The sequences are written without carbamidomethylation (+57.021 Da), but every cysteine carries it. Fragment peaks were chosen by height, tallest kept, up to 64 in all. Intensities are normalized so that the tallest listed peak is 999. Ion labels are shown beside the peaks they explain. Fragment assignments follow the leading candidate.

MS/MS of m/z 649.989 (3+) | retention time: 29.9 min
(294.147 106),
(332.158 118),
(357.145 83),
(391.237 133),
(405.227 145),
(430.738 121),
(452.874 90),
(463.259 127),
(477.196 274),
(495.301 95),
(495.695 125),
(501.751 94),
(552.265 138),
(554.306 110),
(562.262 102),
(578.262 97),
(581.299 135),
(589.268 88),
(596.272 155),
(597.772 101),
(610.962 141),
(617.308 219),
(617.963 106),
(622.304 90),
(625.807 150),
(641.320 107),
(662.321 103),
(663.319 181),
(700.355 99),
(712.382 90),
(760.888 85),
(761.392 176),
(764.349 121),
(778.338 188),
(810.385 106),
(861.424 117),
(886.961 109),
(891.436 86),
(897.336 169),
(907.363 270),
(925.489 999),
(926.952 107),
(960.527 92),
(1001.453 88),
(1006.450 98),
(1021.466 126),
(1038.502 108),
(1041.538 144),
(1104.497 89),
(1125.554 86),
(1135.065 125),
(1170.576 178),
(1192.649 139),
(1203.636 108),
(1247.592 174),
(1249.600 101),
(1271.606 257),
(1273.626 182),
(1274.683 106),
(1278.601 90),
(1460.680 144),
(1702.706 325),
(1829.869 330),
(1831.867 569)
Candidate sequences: no confident match
Measured neutral mass: 1946.945 Da

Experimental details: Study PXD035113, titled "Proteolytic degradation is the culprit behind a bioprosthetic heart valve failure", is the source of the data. Species of origin: Homo sapiens. Protease for the digest: trypsin. These spectra were measured on maXis.